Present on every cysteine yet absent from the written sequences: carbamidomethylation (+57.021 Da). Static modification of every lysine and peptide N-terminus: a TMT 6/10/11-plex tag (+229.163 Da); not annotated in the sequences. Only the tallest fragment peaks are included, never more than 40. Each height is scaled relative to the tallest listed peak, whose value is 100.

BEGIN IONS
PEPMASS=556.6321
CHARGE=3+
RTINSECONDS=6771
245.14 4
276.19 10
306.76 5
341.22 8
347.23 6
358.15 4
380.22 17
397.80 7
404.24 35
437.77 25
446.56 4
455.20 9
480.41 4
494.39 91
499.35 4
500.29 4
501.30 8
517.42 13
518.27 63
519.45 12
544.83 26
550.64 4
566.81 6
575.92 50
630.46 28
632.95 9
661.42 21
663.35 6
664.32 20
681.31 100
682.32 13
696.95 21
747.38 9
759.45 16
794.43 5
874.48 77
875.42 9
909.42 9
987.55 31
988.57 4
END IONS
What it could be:
#1 SVTLEDLYNGATR, probability 99%
Elemental formula: C69[13C]4H119N18[15N]O25
Monoisotopic mass: 1666.8729 Da
Mass error: +0.9 ppm
Intensity explained: 94%
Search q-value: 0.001
From protein: DnaJ homolog subfamily A member 1 (DNAJA1, P31689)
Location: 112-124
Protein's organism: Homo sapiens
Observed mass: 1666.874 Da
Order taken from the database: S1-T3
Fragment annotation: 681.31 y6+ | 494.39 b7++ | 874.48 b6+ | 518.27 y5+ | 575.92 b8++ | 404.24 y4+ | 987.55 b7+ | 630.46 b4+ | 437.77 b6++ | 661.42 b10++ | 696.95 b11++ | 664.32 y6-NH3+ | 380.22 b5++ | 759.45 b5+ | 517.42 b3+ | 682.32 y6+ isotope | 519.45 y5+ isotope | 276.19 y2+ | 909.42 y8+ | 632.95 b9++ | 747.38 b12++ | 875.42 b6+ isotope | 455.20 y8++ | 341.22 y6++ | 501.30 y5-NH3+ | 397.80 y7++ | 347.23 y3+ | 663.35 y6-H2O+ | 566.81 b8-H2O++ | 794.43 y7+ | 550.64 precursor-H2O+++ | 499.35 b3-H2O+ | 988.57 b7+ isotope

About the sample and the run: Sample: Homo sapiens. The protease used was trypsin. Instrument used: Orbitrap Fusion Lumos. Fragmentation used: CID. Fragment masses are of low resolution, good to about 0.5 m/z.